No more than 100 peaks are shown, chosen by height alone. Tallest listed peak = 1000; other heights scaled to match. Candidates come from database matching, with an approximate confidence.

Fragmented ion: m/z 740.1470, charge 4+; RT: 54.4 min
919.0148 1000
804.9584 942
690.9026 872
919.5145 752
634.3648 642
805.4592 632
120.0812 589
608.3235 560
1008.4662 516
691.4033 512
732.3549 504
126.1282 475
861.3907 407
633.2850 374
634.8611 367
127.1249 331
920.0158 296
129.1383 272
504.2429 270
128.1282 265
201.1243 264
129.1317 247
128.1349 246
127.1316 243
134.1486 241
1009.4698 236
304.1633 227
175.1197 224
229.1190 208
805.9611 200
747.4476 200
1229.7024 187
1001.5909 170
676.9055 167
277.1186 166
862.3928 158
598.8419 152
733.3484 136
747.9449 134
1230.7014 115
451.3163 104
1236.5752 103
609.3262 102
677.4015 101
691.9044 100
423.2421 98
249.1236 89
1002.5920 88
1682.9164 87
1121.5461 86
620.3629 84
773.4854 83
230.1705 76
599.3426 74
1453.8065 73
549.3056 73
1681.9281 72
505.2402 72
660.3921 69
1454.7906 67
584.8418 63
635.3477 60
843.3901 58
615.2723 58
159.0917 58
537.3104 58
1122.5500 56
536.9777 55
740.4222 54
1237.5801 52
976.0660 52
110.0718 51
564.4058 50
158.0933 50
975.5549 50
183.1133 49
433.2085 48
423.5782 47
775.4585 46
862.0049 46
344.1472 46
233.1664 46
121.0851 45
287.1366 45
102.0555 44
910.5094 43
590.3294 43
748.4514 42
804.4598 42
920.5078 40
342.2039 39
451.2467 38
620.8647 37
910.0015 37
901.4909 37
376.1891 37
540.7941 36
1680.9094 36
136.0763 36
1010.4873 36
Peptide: [+304.2071]-TSDHRPVVALIDIDIFEVEAEER (99%)
Modified residues: a TMTpro tag on the N-terminus | Monoisotopic mass: 2956.5467 Da | Precursor error: +4.1 ppm | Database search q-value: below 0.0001 | Protein: Synaptojanin-1 (Synj1, Q8CHC4) | Position in protein: 856-878 | Protein's organism: Mus musculus | Measured neutral mass: 2956.559 Da | Order taken from the database: T1-D3, H4-R5, P6-V7
Peak labels: immonium E at 102.0555, immonium H at 110.0718, immonium F at 120.0812, immonium F isotope at 121.0851, reporter at 126.1282, reporter at 127.1249, reporter at 127.1316, reporter at 128.1282, reporter at 128.1349, reporter at 129.1317, reporter at 129.1383, reporter at 134.1486, y1-NH3 at 158.0933, y1 at 175.1197, int ID-CO at 201.1243, int ID at 229.1190, int FE-CO at 249.1236, int FE at 277.1186, y2-NH3 at 287.1366, y2 at 304.1633, int LID at 342.2039, int DID at 344.1472, int DIF at 376.1891, b9+++ at 423.2421, b9+++ isotope at 423.5782, y3 at 433.2085, b5++ at 451.2467, y4 at 504.2429, b12+++ at 536.9777, b12+++ isotope at 537.3104, b7-NH3++ at 540.7941, b7++ at 549.3056, b8-NH3++ at 590.3294, b8++ at 598.8419, b8++ isotope at 599.3426, b3 at 608.3235, b3 isotope at 609.3262, y5-H2O at 615.2723, y5 at 633.2850, b9++ at 634.3648, b9++ isotope at 634.8611, b10++ at 690.9026, b10++ isotope at 691.4033, b10++ 2nd isotope at 691.9044, y6 at 732.3549, b11++ at 747.4476, b11++ isotope at 747.9449, b11++ 2nd isotope at 748.4514, b12++ at 804.9584, b12++ isotope at 805.4592, b12++ 2nd isotope at 805.9611, y7-H2O at 843.3901, y7 at 861.3907, y7 isotope at 862.3928, b5 at 901.4909, b14-H2O++ at 910.0015, b14-H2O++ isotope at 910.5094, b14++ at 919.0148, b14++ isotope at 919.5145, b14++ 2nd isotope at 920.0158, b15++ at 975.5549, y8 at 1008.4662, y8 isotope at 1009.4698, y9 at 1121.5461, y9 isotope at 1122.5500, y10 at 1236.5752, y10 isotope at 1237.5801

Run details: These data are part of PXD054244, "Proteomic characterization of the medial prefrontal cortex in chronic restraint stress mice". The analysed material came from Mus musculus. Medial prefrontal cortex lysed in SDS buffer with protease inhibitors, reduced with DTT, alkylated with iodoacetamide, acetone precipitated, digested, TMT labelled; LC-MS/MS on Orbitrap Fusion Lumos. The sample: material: medial prefrontal cortex. Digestion of the proteins employed trypsin. Acquired on Orbitrap Fusion Lumos.